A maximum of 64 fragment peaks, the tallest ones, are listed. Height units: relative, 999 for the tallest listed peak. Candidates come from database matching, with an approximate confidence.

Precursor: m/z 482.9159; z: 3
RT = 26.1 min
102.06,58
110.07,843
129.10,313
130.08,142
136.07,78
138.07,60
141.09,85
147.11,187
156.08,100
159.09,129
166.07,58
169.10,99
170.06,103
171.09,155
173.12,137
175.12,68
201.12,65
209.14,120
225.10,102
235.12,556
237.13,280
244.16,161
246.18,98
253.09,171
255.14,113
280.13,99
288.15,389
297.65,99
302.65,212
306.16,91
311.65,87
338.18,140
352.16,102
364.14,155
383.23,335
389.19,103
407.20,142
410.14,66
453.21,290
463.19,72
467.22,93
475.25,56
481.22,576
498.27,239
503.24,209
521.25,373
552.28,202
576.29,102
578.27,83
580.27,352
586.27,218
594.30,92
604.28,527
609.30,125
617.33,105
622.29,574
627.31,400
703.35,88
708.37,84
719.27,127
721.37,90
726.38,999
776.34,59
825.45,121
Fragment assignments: 147.11: y_1, 246.18: y_2, 498.27: y_4, 627.31: y_5, 726.38: y_6, 825.45: y_7, 235.12: b_2, 306.16: b_3, 407.20: b_4, 521.25: b_5, 622.29: b_6, 311.65: b_6^2, 609.30: y_5-H2O, 708.37: y_6-H2O, 288.15: b_3-H2O, 389.19: b_4-H2O, 503.24: b_5-H2O, 604.28: b_6-H2O, 302.65: b_6-H2O^2, 703.35: b_7-H2O, 594.30: a_6, 169.10: internal PA, 201.12: internal TV, 209.14: internal HV-CO, 225.10: internal DH-CO, 237.13: internal HV, 253.09: internal DH, 352.16: internal DHV, 102.06: imm(E), 110.07: imm(H)
Candidates:
* HPATNTVVEDHVK, probability 99%
Molecular formula: C62H99N19O21; Intensity explained: 60%; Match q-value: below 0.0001

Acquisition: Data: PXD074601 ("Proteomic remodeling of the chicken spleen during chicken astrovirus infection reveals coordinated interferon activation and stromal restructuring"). In terms of species, the sample is from Gallus gallus. Sample conditions: strain: specific-pathogen-free White Leghorn; material: spleen; time: 4 days post-infection. The proteins had been digested by trypsin. The peptides were measured on Q Exactive.